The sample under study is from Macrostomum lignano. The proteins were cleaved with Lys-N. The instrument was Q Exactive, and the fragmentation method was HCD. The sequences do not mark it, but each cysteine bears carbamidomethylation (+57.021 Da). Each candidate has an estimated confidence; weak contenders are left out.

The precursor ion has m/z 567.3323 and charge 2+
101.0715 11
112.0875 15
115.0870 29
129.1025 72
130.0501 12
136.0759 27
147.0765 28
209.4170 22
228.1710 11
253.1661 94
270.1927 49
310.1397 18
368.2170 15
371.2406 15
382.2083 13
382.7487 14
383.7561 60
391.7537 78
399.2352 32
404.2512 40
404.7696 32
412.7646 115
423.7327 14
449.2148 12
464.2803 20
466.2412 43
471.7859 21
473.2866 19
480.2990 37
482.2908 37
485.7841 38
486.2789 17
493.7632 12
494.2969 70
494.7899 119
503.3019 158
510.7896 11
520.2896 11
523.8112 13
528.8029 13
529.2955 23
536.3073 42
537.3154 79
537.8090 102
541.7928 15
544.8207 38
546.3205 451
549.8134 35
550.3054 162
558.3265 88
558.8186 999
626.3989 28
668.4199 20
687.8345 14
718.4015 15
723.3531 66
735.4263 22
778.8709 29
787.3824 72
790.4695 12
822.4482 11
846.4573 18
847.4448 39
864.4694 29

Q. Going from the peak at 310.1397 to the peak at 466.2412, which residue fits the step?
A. Here the gap is 156.1015, a match for arginine (R) with its residue mass of 156.1011.

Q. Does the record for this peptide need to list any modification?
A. No reportable modification.

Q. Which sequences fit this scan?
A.
1. LREIRRYQ, 99%

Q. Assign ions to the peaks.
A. [(147.08, "y1"), (310.14, "y2"), (466.24, "y3"), (735.43, "y5"), (368.22, "y5^2"), (864.47, "y6"), (510.79, "y7^2"), (270.19, "b2"), (399.24, "b3"), (668.42, "b5"), (412.76, "b6^2"), (494.30, "b7^2"), (130.05, "y1-NH3"), (449.21, "y3-NH3"), (718.40, "y5-NH3"), (846.46, "y6-H2O"), (847.44, "y6-NH3"), (423.73, "y6-H2O^2"), (253.17, "b2-NH3"), (382.21, "b3-NH3"), (404.25, "b6-NH3^2"), (485.78, "b7-NH3^2"), (371.24, "a3"), (558.33, "prec-H2O^2"), (558.82, "prec-NH3^2"), (101.07, "Imm-Q"), (112.09, "Imm-R-NH3"), (136.08, "Imm-Y")]

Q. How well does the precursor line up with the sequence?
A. Theory gives m/z 567.3305; the error is then +3.1 ppm.

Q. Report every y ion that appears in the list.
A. y1, y2, y3, y5, y6 and y7.

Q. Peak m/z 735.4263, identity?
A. Peak at m/z 735.4263, assigned y5: the last 5 residues (IRRYQ), charge 1+.